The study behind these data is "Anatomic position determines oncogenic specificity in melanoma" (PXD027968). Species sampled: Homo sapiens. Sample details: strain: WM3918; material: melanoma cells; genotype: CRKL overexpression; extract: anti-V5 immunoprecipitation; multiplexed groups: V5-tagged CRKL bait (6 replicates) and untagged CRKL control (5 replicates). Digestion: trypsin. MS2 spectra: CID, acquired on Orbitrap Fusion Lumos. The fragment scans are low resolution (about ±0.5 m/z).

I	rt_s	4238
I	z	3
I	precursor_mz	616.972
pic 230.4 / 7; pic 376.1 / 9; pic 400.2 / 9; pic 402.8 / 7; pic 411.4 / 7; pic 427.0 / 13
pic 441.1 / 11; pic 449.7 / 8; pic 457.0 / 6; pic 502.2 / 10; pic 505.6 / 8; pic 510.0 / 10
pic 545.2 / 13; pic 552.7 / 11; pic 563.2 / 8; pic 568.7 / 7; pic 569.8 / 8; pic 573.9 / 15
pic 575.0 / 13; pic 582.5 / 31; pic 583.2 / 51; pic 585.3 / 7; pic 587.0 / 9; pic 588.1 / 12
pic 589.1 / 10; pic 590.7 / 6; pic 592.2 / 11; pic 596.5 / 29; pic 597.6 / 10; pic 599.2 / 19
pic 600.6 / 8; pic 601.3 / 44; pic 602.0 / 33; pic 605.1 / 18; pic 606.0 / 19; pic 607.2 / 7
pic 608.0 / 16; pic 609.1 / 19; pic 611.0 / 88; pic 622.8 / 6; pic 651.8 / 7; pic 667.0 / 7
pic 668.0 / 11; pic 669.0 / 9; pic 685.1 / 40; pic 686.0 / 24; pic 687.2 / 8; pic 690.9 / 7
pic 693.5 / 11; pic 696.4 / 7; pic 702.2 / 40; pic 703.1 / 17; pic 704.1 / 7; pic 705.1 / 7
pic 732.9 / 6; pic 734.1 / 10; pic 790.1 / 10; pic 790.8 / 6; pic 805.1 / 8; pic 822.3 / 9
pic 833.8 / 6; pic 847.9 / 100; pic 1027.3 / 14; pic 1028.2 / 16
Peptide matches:
- (+229.16)-GVAMNPVEHPFGGGNH: very high, 99%
PTMs: a TMT 6/10/11-plex tag on the N-terminus | Formula: C78[13C]4H122N23[15N]O23S | Species: Homo sapiens | Neutral mass: 1847.894 Da | Specificity: one end was not made by the enzyme
Fragment ions: y5 at 441.1 | y6 at 588.1 | y7 at 685.1 | y8 at 822.3 | y8²⁺ at 411.4 | b3 at 457.0 | b5 at 702.2 | b8 at 1027.3 | b9²⁺ at 583.2 | b14²⁺ at 790.1 | y7-H2O at 667.0 | b9-H2O²⁺ or y11²⁺ at 573.9 | parent-H2O³⁺ at 611.0 | y7 iso1 at 686.0 | b5 iso1 at 703.1